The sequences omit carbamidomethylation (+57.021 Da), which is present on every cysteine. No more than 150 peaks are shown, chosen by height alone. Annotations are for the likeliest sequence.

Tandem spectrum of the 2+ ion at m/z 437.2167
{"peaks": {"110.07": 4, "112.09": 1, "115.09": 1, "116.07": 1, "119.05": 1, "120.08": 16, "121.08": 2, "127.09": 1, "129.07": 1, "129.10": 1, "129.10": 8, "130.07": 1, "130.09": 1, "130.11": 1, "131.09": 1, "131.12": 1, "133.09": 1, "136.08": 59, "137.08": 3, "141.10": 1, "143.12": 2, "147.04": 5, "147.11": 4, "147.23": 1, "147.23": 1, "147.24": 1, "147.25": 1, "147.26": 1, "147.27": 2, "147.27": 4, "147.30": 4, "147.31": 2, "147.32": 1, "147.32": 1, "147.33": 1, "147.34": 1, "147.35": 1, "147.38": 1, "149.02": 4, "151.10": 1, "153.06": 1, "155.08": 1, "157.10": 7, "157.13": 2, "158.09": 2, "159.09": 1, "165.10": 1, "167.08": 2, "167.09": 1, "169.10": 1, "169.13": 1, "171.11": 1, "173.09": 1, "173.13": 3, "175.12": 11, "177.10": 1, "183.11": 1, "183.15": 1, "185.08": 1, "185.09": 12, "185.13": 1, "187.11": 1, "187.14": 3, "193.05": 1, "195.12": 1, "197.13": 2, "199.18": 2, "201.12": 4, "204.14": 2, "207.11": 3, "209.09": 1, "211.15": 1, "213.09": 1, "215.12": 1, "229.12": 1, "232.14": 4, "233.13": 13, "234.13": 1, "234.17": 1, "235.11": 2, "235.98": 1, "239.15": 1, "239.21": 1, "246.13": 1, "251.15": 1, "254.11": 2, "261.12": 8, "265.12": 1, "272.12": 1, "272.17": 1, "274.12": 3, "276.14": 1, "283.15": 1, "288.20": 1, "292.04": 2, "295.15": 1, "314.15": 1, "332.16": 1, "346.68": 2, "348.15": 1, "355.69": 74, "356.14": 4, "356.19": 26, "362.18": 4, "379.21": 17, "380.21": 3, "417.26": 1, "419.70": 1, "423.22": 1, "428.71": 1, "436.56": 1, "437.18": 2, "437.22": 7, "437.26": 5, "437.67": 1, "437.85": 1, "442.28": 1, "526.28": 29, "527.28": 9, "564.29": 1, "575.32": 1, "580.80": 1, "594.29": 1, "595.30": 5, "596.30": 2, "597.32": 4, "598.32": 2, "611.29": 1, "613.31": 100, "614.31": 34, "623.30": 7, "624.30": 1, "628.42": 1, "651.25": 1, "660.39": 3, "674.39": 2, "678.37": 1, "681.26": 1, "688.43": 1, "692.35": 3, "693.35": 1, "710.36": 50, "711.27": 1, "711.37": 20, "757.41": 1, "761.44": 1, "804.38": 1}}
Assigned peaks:
ion	m/z
y5	613.31
y6(2+)	355.69
Y immonium	136.08
y6	710.36
y5+i	614.31
y4	526.28
y6(2+)+i	356.19
y6+i	711.37
y3	379.21
F immonium	120.08
a2	233.13
internal PS	185.09
y1	175.12
y4+i	527.28
b2	261.12
internal PS-28	157.10
parent(2+)	437.22
y5-18	595.30
y3-17	362.18
y2	232.14
internal SF-28	207.11
y3+i	380.21
y6-18	692.35
Y immonium+i	137.08
y1-17	158.09
y5-18+i	596.30
F immonium+i	121.08
y6-18(2+)	346.68
internal PS-18	167.08
internal SF	235.11
internal PSF	332.16
a2+i	234.13
b3	348.15
internal PSF-18	314.15
R-17 immonium	112.09
y2-17	215.12
internal FF	295.15
Match: YPSFFGR
Assignment confidence: 0.99
Mods: none; Calculated monoisotopic mass: 872.4181 Da; Explained intensity: 77%; Bond coverage: 6 of 6; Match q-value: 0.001; Measured neutral mass: 872.419 Da; Order taken from the database: none

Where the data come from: Proteins were cut into peptides with trypsin. Instrument: Orbitrap Fusion Lumos, HCD.